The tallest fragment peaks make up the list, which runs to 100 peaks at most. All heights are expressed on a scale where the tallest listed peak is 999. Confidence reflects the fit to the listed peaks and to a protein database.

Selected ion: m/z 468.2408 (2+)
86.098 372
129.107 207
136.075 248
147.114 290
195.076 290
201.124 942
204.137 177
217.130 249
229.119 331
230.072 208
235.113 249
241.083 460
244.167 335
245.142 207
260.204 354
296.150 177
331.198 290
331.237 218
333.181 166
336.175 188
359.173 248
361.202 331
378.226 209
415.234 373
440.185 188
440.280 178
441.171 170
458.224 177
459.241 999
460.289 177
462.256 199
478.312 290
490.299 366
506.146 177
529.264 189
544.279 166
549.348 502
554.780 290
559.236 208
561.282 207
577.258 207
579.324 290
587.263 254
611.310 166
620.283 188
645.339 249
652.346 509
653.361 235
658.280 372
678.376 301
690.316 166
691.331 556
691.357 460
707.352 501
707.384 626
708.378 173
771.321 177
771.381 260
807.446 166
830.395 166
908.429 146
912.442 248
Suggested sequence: DLQTFSPK
Confidence: 0.85
PTMs: none; Monoisotopic mass: 934.4760 Da; Intensity explained: 27%; Backbone bonds with an ion: 6 of 7; Protein match: DNA polymerase iota (POLI, Q9UNA4); Protein's organism: Homo sapiens
Peak annotations:
86.098: L/I immonium
147.114: y1
201.124: a2
229.119: b2
244.167: y2
331.198: y3
458.224: b4
459.241: p-H2O++
579.324: y5
707.384: y6
771.381: b7-H2O

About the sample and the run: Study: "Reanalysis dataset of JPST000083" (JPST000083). Species: Homo sapiens. Recorded for this sample: strain: 414C2 induced pluripotent stem cell line; material: cells. Digestion: trypsin. MS/MS acquired on TripleTOF 5600.